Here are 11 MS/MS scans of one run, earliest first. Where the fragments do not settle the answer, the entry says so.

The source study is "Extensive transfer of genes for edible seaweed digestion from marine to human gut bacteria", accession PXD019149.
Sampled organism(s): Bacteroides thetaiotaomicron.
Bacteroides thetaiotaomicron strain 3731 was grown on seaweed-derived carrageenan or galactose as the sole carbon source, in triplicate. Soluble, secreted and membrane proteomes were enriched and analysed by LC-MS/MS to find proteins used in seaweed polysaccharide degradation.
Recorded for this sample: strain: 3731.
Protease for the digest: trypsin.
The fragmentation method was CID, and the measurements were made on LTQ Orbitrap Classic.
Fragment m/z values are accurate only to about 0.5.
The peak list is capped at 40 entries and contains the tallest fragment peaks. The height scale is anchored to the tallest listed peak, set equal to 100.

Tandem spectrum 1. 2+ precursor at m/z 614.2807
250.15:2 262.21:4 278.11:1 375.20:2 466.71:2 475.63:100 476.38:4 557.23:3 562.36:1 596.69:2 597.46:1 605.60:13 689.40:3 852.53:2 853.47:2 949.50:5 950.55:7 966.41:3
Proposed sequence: NYPPGQHGN(deam)SR, 80%; else NYPPGQ(deam)HGNSR, 5%
The peaks do not settle the modification site.
Fragment matches, assuming the first:
- a2, 250.15
- y2, 262.21
- b2, 278.11
- b3, 375.20
- y9 2+, 475.63
- y10 2+, 557.23
- precursor-H2O 2+, 605.60
- y8, 853.47
- b9-NH3, 949.50
- y9, 950.55
- b9, 966.41

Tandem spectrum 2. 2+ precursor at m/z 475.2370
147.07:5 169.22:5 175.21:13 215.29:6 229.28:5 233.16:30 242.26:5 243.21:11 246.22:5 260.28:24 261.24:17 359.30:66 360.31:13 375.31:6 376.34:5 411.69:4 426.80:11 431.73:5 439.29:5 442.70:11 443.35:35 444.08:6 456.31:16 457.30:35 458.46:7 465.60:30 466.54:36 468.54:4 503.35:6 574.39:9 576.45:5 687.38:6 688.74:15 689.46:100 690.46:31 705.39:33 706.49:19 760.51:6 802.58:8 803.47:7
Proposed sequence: M(ox)IN(deam)AQDIK, 99%
Fragment matches:
- y1, 147.07
- a2, 233.16
- y2-H2O, 242.26
- b2-H2O, 243.21
- y2, 260.28
- b2, 261.24
- b3-NH3, 359.30
- b3-NH3 13C, 360.31
- y3, 375.31
- precursor-H2O 2+, 466.54
- y4, 503.35
- y5, 574.39
- y6, 689.46
- y7, 802.58
- b7, 803.47

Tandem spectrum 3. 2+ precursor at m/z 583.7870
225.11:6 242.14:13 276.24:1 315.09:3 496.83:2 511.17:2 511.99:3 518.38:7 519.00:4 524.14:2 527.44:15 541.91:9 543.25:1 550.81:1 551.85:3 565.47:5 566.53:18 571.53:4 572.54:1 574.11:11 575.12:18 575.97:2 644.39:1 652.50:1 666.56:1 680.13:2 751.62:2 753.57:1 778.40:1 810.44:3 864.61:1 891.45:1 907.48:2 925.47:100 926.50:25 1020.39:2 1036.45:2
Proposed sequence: IQN(deam)GSYNIEK, 99%
Fragment matches:
- b2-NH3, 225.11
- b2, 242.14
- y9-H2O 2+, 518.38
- y9 2+, 527.44
- precursor-H2O 2+, 575.12
- b7, 778.40
- y7, 810.44
- b8, 891.45
- y8, 925.47
- y8 13C, 926.50
- y9-NH3, 1036.45

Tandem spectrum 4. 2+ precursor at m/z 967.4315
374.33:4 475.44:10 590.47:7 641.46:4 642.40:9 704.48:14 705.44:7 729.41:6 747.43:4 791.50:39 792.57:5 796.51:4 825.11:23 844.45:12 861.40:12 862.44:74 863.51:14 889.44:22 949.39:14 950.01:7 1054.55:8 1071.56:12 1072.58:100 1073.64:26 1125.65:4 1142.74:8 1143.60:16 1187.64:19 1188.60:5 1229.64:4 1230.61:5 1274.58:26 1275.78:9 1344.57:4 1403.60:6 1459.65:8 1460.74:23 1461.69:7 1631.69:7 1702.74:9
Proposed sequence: GVQ(deam)GMGESDPIASNDTAAGR, 90%
Fragment matches:
- y4, 374.33
- y5, 475.44
- y6, 590.47
- b7-H2O, 642.40
- y7, 704.48
- y7 13C, 705.44
- b8-H2O, 729.41
- b8, 747.43
- y8, 791.50
- y8 13C, 792.57
- y16 2+, 796.51
- y17 2+, 825.11
- y9-H2O or b9-H2O, 844.45
- y9 or b9, 862.44
- y18 2+, 889.44
- y11, 1072.58
- y11 13C, 1073.64
- b12-H2O, 1125.65
- b12, 1143.60
- y12, 1187.64
- y12 13C, 1188.60
- b13, 1230.61
- y13, 1274.58
- b14, 1344.57
- y14, 1403.60
- b15, 1459.65
- y15, 1460.74
- y15 13C, 1461.69
- b18, 1702.74

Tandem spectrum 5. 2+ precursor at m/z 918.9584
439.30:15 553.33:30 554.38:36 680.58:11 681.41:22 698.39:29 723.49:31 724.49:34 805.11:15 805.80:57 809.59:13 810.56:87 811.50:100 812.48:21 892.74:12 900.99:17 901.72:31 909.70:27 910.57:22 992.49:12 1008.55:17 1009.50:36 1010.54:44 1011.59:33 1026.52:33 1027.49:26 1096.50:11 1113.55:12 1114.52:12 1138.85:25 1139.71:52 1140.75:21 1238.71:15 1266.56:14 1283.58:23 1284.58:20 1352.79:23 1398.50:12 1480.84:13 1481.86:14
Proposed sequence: NIEGANVQTVSGLN(deam)TYR, 90%; else NIEGANVQ(deam)TVSGLNTYR, 5%
The peaks do not settle the modification site.
Fragment matches, assuming the first:
- y3, 439.30
- y4, 554.38
- b7-NH3, 681.41
- b7, 698.39
- y6, 724.49
- y15 2+, 805.80
- y7, 811.50
- y7 13C, 812.48
- b10-H2O, 1008.55
- y9, 1011.59
- b10, 1026.52
- b10 13C, 1027.49
- b11, 1113.55
- y10, 1139.71
- y10 13C, 1140.75
- y11, 1238.71
- y12, 1352.79
- y14, 1480.84
- b15-H2O, 1481.86

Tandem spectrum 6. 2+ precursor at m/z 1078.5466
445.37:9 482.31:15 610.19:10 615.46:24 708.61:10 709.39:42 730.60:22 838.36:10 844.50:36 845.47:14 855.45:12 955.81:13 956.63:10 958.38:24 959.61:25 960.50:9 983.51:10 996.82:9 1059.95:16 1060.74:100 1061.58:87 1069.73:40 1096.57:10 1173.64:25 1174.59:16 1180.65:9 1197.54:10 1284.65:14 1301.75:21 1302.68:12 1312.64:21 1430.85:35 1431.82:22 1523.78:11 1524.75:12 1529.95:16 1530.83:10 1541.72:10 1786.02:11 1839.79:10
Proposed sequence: QIEGAQVEQITDNN(deam)GLQAVK, 98%
Fragment matches:
- y4, 445.37
- b5-NH3, 482.31
- y6, 615.46
- b7-NH3, 709.39
- y7, 730.60
- b8-NH3, 838.36
- y8, 844.50
- y8 13C, 845.47
- b8, 855.45
- y18 2+, 958.38
- y9, 959.61
- y9 13C, 960.50
- b9, 983.51
- y10, 1060.74
- precursor-H2O 2+, 1069.73
- b10, 1096.57
- y11, 1173.64
- y11 13C, 1174.59
- b11-NH3, 1180.65
- y12-NH3 or a12, 1284.65
- y12, 1301.75
- y12 13C, 1302.68
- b12, 1312.64
- y13, 1430.85
- y13 13C, 1431.82
- b14-H2O, 1523.78
- b14-NH3, 1524.75
- y14, 1529.95
- y14 13C, 1530.83
- b14, 1541.72
- y17, 1786.02

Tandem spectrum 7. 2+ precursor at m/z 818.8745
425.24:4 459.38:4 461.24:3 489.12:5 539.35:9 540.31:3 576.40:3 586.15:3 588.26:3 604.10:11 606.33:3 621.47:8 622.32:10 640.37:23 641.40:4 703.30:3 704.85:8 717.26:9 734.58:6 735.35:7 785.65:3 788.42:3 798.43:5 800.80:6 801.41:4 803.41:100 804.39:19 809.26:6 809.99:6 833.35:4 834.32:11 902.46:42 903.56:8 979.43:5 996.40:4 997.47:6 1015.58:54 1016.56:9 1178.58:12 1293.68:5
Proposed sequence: LDDN(deam)YLVYTNYDK, 98%
Fragment matches:
- y3, 425.24
- y4, 539.35
- y4 13C, 540.31
- b5, 622.32
- y5, 640.37
- y5 13C, 641.40
- y11 2+, 704.85
- b6-H2O, 717.26
- b6, 735.35
- y6, 803.41
- y6 13C, 804.39
- precursor-H2O 2+, 809.99
- b7, 834.32
- y7, 902.46
- y7 13C, 903.56
- b8-H2O, 979.43
- b8, 997.47
- y8, 1015.58
- y8 13C, 1016.56
- y9, 1178.58
- y10, 1293.68

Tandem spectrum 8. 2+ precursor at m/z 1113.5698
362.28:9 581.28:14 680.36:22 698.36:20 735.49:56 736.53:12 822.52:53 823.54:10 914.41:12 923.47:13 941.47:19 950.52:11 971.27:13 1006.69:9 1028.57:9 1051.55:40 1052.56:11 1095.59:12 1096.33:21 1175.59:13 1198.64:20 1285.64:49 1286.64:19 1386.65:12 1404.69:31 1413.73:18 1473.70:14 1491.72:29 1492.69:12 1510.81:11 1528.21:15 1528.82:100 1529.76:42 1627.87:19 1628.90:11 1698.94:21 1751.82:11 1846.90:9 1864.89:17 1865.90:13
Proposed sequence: TLAIEAVN(deam)QSFTQSPYLTNK, 95%
Fragment matches:
- y3, 362.28
- b6-H2O, 581.28
- b7-H2O, 680.36
- b7, 698.36
- y6, 735.49
- y6 13C, 736.53
- y7, 822.52
- y7 13C, 823.54
- y16 2+, 914.41
- b9-H2O, 923.47
- b9, 941.47
- y8, 950.52
- y17 2+, 971.27
- y18 2+, 1006.69
- b10, 1028.57
- y9, 1051.55
- y9 13C, 1052.56
- b11, 1175.59
- y10, 1198.64
- y11, 1285.64
- y11 13C, 1286.64
- b13-H2O, 1386.65
- b13, 1404.69
- y12, 1413.73
- b14-H2O, 1473.70
- b14, 1491.72
- b14 13C, 1492.69
- y13-H2O, 1510.81
- y13, 1528.82
- y13 13C, 1529.76
- y14, 1627.87
- y14 13C, 1628.90
- y15, 1698.94
- b16, 1751.82
- b17-H2O, 1846.90
- b17, 1864.89
- b17 13C, 1865.90

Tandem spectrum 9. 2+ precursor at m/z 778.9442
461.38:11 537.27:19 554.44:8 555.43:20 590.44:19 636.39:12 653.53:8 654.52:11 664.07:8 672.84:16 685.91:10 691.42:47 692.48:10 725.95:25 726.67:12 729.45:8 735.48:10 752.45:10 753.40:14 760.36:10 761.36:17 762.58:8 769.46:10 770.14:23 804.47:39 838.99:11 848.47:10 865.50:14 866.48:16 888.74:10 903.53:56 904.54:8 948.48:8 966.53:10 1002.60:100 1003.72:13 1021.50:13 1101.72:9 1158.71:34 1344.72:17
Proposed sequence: VLN(deam)AGVVVLTENSLK, 95%
Fragment matches:
- y4, 461.38
- b6-H2O, 537.27
- b6, 555.43
- y5, 590.44
- b7-H2O, 636.39
- b7, 654.52
- y13-H2O 2+, 664.07
- y13 2+, 672.84
- y6, 691.42
- y6 13C, 692.48
- y14 2+, 729.45
- b8-H2O, 735.48
- b8, 753.40
- precursor-H2O 2+, 770.14
- y7, 804.47
- b9-H2O, 848.47
- b9, 866.48
- y8, 903.53
- y8 13C, 904.54
- y9, 1002.60
- y9 13C, 1003.72
- y10, 1101.72
- y11, 1158.71
- y13, 1344.72

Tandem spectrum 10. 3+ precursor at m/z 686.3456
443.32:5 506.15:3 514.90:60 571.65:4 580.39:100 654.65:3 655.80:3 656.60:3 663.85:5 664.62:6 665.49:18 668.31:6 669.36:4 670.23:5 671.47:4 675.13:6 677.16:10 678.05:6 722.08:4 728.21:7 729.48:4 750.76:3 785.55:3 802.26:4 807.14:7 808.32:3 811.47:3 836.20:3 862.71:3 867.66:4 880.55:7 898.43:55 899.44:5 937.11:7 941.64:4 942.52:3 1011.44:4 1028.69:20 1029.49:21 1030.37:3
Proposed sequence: AIIDSDLGIMPENN(deam)GEVIR, 65%; else AIIDSDLGIMPEN(deam)NGEVIR, 25%
The peaks do not settle the modification site.
Fragment matches, assuming the first:
- y9 2+, 514.90
- y10 2+, 580.39
- y12 2+, 665.49
- b7, 728.21
- y7, 802.26
- b9, 898.43
- b9 13C, 899.44
- y17 2+, 937.11
- y9, 1028.69
- b10, 1029.49
- b10 13C, 1030.37

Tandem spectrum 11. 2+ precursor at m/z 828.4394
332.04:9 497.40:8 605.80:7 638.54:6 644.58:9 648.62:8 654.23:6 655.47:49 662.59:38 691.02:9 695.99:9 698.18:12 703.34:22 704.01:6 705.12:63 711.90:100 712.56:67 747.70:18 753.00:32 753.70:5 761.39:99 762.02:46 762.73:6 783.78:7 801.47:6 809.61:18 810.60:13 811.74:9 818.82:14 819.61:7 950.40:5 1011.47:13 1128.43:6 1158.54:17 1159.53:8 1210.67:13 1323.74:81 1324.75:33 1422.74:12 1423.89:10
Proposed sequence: LGLNVFSDNHLIVVD as its M+1 isotope, 25%; else other, 75%
Fragment matches:
- y3, 332.04
- b5, 497.40
- b11 2+, 605.80
- b6, 644.58
- b12 2+, 662.59
- b13 2+, 711.90
- b14 2+, 761.39
- y7, 809.61
- precursor-H2O 2+, 818.82
- y9, 1011.47
- y10, 1158.54
- y10 13C, 1159.53
- b11, 1210.67
- b12, 1323.74
- b12 13C, 1324.75
- b13, 1422.74
- b13 13C, 1423.89